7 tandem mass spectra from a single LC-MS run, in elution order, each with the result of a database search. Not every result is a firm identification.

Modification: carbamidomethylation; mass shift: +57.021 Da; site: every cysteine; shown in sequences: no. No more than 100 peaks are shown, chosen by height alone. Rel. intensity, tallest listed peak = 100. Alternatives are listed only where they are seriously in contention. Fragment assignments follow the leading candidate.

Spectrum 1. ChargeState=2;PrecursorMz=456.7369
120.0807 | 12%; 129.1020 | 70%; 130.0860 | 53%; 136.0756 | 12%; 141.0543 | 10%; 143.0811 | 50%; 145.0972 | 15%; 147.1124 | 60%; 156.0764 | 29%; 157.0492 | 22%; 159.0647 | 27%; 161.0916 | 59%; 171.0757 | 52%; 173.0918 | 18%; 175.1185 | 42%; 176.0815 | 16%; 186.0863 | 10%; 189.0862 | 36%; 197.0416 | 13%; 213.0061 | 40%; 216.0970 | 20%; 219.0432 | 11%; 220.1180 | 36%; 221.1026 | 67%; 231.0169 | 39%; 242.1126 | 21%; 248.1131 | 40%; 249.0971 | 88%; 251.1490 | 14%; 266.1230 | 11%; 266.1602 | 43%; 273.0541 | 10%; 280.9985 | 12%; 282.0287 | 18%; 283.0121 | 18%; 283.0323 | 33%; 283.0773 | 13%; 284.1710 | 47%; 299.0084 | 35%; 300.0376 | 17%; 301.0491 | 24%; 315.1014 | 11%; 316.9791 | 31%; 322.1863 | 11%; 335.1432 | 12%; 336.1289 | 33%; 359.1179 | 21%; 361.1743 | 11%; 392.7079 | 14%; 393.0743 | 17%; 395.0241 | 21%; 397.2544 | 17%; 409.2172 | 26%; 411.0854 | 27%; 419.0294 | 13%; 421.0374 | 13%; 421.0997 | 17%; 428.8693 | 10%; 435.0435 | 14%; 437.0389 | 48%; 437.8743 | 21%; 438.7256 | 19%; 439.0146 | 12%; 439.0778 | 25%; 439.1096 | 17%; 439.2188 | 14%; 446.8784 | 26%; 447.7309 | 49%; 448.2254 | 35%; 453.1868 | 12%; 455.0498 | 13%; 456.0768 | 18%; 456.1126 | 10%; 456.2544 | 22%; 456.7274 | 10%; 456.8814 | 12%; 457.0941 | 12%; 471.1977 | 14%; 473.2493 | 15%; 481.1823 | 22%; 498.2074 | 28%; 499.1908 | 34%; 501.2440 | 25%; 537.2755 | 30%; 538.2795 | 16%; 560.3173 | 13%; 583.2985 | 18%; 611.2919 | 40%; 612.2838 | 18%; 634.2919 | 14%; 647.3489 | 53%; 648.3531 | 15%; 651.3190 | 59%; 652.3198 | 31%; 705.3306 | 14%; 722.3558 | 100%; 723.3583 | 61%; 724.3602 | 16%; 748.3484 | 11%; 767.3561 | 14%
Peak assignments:
147.1124	y1
284.1710	y2
397.2544	y3
560.3173	y4
647.3489	y5
392.7079	y6^2
266.1230	b2
129.1020	y1-18
130.0860	y1-17
266.1602	y2-18
248.1131	b2-18
249.0971	b2-17
335.1432	b3-18
336.1289	b3-17
498.2074	b4-18
499.1908	b4-17
611.2919	b5-18
748.3484	b6-18
447.7309	parent-18^2
448.2254	parent-17^2
501.2440	internal HSYL
136.0756	imm Y
648.3531	y5 13C
Leading candidate: QHSYLHK
Conf.: 99%

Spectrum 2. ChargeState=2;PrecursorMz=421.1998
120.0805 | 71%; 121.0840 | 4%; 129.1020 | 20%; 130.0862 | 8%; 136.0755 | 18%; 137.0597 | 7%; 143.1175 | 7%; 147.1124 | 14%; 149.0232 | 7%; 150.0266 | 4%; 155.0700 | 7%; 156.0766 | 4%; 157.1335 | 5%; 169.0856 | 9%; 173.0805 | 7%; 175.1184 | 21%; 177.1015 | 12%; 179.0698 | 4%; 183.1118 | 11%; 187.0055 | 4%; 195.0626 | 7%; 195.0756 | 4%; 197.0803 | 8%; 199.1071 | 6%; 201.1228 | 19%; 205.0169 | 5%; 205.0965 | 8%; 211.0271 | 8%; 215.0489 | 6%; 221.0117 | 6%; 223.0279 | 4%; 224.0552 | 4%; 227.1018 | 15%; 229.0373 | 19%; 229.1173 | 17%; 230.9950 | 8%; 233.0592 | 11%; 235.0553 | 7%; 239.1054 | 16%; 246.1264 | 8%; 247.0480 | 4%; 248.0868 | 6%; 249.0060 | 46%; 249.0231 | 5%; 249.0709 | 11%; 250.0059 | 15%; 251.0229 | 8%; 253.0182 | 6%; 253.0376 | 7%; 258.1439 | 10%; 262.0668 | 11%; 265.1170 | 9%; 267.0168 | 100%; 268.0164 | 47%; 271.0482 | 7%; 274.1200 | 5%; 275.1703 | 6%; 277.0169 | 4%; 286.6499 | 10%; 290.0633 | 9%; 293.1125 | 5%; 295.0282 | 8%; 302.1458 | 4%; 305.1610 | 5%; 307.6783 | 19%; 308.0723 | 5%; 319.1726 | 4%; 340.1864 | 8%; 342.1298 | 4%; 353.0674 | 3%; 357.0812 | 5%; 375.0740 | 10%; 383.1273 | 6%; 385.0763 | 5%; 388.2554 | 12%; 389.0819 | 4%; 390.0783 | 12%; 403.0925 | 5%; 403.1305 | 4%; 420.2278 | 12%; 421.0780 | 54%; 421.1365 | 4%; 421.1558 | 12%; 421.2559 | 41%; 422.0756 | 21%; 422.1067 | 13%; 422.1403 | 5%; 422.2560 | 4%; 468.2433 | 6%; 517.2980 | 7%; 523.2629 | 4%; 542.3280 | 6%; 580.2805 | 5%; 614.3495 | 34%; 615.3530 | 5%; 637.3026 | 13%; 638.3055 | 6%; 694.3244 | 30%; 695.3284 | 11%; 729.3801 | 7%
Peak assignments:
175.1184	y1
319.1726	y3
523.2629	y5
580.2805	y6
637.3026	y7
694.3244	y8
205.0965	b2
302.1458	y3-17
177.1015	a2
120.0805	imm F
121.0840	imm F 13C
638.3055	y7 13C
695.3284	y8 13C
Leading candidate: FGGGGFGSR
Conf.: 85%

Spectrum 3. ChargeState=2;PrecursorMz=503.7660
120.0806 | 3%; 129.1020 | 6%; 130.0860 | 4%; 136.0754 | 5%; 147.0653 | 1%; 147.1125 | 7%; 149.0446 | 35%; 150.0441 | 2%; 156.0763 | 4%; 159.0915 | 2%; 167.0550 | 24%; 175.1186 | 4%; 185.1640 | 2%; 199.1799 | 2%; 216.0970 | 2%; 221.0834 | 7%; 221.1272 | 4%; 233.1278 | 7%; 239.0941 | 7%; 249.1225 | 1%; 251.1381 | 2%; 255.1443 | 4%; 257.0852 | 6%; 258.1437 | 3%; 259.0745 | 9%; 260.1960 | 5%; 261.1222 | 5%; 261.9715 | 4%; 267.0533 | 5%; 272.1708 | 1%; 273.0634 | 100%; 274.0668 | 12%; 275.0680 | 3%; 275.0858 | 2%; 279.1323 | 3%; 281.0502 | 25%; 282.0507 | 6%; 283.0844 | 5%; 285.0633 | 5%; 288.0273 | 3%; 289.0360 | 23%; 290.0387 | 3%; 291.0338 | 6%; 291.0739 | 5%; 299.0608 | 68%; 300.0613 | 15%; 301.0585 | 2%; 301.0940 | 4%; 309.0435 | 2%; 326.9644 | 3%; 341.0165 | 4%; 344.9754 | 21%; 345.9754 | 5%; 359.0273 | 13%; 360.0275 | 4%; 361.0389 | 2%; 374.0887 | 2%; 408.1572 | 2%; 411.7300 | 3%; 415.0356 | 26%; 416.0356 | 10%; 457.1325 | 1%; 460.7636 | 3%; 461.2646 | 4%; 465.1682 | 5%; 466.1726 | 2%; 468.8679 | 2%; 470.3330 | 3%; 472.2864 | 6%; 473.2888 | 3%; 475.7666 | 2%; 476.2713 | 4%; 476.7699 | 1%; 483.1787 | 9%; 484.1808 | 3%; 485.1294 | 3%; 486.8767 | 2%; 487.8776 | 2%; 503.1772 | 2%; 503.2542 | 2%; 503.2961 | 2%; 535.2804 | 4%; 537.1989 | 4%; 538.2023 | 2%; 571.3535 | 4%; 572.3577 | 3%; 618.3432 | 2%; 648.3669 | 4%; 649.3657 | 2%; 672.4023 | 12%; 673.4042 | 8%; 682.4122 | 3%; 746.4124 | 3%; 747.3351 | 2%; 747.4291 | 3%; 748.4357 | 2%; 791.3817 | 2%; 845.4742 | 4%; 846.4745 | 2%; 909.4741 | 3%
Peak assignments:
147.1125	y1
260.1960	y2
470.3330	y4
746.4124	y6
909.4741	y7
261.1222	b2
408.1572	b3
537.1989	b4
747.3351	b6
129.1020	y1-18
130.0860	y1-17
682.4122	y6-64
845.4742	y7-64
233.1278	a2
136.0754	imm Y
538.2023	b4 13C
846.4745	y7-64 13C
Leading candidate: PYM[+15.9949]EPILK
Conf.: 75%

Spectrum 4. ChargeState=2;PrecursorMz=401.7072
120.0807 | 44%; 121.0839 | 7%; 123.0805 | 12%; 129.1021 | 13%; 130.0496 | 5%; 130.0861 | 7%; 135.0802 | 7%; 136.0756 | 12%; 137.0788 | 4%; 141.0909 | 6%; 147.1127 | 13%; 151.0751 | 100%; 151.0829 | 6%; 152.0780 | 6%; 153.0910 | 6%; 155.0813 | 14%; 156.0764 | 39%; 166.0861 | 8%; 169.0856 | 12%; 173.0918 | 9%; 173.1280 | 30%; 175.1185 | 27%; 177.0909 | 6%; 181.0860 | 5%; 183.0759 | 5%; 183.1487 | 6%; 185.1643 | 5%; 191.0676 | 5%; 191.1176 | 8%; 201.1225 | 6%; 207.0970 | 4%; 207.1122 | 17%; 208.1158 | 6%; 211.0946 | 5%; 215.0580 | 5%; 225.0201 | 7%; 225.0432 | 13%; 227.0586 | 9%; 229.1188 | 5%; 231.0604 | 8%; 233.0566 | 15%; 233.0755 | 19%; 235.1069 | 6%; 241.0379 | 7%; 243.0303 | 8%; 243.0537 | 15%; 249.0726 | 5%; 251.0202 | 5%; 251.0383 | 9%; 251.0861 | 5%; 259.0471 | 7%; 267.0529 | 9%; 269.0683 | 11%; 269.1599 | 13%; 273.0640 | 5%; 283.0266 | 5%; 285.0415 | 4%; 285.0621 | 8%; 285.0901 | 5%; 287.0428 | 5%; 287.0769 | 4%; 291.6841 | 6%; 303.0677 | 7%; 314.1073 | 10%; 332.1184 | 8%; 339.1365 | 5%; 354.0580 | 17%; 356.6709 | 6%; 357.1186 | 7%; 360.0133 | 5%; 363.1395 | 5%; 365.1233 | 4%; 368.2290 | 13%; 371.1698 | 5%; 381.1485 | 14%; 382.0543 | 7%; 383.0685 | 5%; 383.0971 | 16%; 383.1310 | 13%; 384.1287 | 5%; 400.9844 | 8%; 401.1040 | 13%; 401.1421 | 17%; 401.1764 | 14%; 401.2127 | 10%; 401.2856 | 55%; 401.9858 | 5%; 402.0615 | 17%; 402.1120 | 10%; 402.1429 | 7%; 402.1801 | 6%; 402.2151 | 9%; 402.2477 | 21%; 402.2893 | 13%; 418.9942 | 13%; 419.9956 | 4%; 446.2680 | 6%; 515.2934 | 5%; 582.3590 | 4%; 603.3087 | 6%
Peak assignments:
156.0764	y1
269.1599	y2
368.2290	y3
515.2934	y4
183.0759	b2-18
173.0918	a2
120.0807	imm F
121.0839	imm F 13C
Leading candidate: EASFVLH
Conf.: 55%

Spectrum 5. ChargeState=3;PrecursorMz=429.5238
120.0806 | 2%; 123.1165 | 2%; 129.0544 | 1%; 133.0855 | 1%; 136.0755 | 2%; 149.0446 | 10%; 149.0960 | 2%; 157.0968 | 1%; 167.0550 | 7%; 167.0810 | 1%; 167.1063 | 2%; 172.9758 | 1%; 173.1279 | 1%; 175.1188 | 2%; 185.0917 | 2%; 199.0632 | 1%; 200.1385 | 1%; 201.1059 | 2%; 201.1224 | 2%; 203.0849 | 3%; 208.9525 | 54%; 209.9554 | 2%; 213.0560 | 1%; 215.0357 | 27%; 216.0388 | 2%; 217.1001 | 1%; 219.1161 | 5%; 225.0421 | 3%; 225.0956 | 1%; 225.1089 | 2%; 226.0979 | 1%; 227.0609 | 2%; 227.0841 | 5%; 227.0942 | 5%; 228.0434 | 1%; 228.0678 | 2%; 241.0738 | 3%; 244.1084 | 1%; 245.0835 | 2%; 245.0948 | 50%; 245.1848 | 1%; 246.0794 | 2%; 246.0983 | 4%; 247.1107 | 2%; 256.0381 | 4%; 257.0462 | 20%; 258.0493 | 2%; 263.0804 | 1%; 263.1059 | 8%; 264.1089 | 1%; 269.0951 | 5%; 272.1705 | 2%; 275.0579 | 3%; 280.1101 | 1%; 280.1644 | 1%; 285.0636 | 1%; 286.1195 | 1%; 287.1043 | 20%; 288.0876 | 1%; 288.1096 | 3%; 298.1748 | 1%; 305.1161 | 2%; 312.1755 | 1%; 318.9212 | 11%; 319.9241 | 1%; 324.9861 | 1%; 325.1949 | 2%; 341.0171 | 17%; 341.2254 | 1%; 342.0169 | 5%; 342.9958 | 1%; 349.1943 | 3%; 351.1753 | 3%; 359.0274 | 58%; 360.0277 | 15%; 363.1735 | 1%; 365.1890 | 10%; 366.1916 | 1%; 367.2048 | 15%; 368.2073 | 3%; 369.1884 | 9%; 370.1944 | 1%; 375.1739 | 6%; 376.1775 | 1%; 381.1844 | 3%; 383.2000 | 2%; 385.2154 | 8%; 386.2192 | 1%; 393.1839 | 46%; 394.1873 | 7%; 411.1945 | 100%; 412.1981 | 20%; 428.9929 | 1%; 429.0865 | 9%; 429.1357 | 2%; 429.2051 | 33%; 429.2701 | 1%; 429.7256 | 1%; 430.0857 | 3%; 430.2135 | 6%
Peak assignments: -
Leading candidate: unknown

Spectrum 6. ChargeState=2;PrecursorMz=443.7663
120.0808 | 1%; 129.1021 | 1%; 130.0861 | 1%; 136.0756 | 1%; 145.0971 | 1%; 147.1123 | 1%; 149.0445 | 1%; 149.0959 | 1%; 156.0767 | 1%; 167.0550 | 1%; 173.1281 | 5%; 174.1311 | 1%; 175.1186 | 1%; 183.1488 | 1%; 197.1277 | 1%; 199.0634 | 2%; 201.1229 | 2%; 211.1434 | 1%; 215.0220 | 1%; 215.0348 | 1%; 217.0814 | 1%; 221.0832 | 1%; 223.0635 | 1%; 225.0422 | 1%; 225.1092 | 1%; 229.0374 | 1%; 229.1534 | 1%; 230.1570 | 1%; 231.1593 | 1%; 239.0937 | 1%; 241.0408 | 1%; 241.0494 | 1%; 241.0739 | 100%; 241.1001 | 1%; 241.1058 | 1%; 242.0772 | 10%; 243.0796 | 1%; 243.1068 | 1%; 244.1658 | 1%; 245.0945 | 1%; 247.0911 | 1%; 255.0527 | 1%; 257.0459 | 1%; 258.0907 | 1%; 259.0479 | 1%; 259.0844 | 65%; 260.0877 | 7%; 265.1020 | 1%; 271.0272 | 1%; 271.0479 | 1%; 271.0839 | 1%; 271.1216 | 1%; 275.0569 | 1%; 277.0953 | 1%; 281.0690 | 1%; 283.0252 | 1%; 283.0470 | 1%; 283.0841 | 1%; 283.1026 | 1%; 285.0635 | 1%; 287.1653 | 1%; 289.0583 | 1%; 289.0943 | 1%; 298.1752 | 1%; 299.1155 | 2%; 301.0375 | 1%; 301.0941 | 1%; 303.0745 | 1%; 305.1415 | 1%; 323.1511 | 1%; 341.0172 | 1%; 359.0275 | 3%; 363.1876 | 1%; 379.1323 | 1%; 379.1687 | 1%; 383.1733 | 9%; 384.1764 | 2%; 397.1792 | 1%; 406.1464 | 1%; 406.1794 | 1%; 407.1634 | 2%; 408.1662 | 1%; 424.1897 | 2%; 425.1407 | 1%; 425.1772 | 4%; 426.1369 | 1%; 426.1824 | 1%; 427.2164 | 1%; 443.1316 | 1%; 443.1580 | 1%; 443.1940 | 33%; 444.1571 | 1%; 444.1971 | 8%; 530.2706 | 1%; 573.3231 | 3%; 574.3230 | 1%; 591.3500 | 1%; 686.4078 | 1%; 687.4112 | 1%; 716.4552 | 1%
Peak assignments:
147.1123	y1
363.1876	y3
573.3231	y5
287.1653	y5^2
686.4078	y6
201.1229	b2
129.1021	y1-18
130.0861	y1-17
173.1281	a2
174.1311	a2 13C
574.3230	y5 13C
687.4112	y6 13C
Leading candidate: SLLPLSEK
Conf.: 45%

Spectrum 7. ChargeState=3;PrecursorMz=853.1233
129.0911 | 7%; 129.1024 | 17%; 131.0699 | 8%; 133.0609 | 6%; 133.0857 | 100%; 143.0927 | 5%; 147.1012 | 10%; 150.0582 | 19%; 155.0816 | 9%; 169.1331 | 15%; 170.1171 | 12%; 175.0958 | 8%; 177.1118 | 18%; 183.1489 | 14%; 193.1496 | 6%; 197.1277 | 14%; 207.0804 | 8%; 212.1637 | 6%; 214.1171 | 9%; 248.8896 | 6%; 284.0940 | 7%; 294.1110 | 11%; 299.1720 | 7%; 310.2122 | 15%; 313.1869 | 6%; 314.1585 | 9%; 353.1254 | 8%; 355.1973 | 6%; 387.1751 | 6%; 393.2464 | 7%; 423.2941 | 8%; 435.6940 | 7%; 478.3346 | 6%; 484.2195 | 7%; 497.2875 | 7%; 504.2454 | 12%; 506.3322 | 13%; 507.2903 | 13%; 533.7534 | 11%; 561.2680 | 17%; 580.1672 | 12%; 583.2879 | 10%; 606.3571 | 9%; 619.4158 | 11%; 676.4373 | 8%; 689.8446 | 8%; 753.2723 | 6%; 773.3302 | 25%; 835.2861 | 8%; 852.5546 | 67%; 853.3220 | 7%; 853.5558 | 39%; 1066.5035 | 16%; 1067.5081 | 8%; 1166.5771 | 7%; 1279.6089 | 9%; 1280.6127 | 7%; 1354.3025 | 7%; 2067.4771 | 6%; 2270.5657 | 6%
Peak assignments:
150.0582	y1
207.0804	y2
294.1110	y3
504.2454	y5
561.2680	y6
773.3302	b7
435.6940	b8^2
484.2195	b9^2
1066.5035	b10
533.7534	b10^2
583.2879	b11^2
1279.6089	b12
689.8446	b13^2
310.2122	internal PVL
313.1869	internal VVN
355.1973	internal KPE
393.2464	internal PPVV
423.2941	internal PVLI
506.3322	internal PVPVL
507.2903	internal PPVVN
606.3571	internal PPVVNV
619.4158	internal PVPVLI
1067.5081	b10 13C
1280.6127	b12 13C
Leading candidate: DSDKPETPPVVNVPVPVLIGPISGM
Conf.: 99%

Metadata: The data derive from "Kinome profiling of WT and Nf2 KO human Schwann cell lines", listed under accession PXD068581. The sample analysed here came from Homo sapiens. The sample: strain: hTERT ipn02.3 2lambda Schwann cell line; material: cultured Schwann cells; genotype: NF2 knockout; clone: NF2 knockout clone 3; medium: DMEM with 10% fetal bovine serum; extract: multiplexed kinase inhibitor bead (MIB) enrichment. The proteins underwent trypsin digestion. Note that the data were acquired on Q Exactive HF with HCD fragmentation.